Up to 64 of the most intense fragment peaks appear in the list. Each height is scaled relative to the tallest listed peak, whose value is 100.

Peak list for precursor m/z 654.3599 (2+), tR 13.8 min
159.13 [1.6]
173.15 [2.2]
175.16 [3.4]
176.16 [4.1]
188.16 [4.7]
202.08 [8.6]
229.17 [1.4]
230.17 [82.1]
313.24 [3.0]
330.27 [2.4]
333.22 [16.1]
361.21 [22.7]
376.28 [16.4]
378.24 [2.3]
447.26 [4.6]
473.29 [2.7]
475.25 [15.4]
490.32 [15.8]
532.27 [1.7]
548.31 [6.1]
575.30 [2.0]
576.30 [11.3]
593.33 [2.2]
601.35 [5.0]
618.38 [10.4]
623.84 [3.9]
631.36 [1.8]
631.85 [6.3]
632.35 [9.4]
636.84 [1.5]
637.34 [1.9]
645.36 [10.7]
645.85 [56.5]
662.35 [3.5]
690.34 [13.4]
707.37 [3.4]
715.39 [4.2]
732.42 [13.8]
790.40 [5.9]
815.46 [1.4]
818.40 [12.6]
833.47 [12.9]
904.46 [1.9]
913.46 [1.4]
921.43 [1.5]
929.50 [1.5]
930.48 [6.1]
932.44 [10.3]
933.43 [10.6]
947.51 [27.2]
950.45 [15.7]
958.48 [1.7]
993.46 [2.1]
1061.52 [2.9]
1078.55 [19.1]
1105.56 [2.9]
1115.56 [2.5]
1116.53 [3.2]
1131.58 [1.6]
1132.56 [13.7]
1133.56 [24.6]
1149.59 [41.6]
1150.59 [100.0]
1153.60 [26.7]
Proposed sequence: [+229.1629]-MNTNQNK[+229.1629]
P(correct): 99%
Competing matches: none
Mods: a TMT 6/10/11-plex tag on the N-terminus and a TMT 6/10/11-plex tag on K7; Theoretical neutral mass: 1306.7069 Da; Mass error: -1.3 ppm; Backbone bonds with an ion: 6 of 6; Protein: Octanoyltransferase (lipB, A0AAD1DWX8)
What each peak is: tag ion 230.17, a1 333.22, b1 361.21, y1 376.28, a2 447.26, y2-NH3 473.29, b2 475.25, y2 490.32, a3 548.31, b3 576.30, y3-NH3 601.35, y3 618.38, p-H2O^2 645.36, p-NH3^2 645.85, a4 662.35, b4 690.34, y4-NH3 715.39, y4 732.42, a5 790.40, y5-H2O 815.46, b5 818.40, y5 833.47, a6 904.46, y6-H2O 929.50, y6-NH3 930.48, b6 932.44, y6 947.51

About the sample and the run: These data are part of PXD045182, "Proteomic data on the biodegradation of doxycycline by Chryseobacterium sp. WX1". Derived from Chryseobacterium sp. P567. The sample: strain: WX1; material: cells; time: 24 h; medium: doxycycline degradation medium. Cleaved with trypsin. The measurements used Orbitrap Exploris 480 as the mass spectrometer and HCD for fragmentation.